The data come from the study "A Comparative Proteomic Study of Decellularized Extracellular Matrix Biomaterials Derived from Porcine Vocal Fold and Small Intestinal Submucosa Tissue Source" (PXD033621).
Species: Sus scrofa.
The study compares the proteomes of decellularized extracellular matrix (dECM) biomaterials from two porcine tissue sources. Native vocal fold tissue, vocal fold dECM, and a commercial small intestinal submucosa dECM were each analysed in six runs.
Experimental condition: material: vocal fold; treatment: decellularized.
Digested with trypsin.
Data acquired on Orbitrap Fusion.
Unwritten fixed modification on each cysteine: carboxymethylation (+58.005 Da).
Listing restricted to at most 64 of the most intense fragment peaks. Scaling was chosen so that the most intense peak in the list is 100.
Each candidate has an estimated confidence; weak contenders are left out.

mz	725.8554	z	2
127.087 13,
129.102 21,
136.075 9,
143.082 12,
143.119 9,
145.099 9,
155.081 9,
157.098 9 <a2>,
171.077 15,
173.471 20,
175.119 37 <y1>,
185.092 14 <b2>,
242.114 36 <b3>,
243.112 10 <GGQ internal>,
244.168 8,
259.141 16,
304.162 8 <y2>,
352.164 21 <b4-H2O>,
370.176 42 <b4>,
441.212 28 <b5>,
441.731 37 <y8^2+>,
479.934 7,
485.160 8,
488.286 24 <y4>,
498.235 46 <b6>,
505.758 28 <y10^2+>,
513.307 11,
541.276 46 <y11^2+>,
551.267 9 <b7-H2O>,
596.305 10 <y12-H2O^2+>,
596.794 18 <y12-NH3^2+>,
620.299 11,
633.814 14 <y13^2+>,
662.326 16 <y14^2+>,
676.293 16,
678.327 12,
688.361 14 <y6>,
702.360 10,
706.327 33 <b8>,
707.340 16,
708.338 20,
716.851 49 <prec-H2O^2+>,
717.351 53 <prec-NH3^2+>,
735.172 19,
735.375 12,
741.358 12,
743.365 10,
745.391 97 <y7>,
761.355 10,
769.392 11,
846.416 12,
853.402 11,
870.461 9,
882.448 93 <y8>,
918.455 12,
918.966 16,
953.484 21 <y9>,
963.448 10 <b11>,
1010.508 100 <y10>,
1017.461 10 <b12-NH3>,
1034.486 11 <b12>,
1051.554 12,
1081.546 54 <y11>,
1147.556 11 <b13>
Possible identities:
1. (+27.99)-VGGQAGAHGAEALER, 85%
Mods: formylation on the N-terminus
Formula: C59H95N21O22
Calculated mass: 1449.6961 Da
Precursor mass error: +0.1 ppm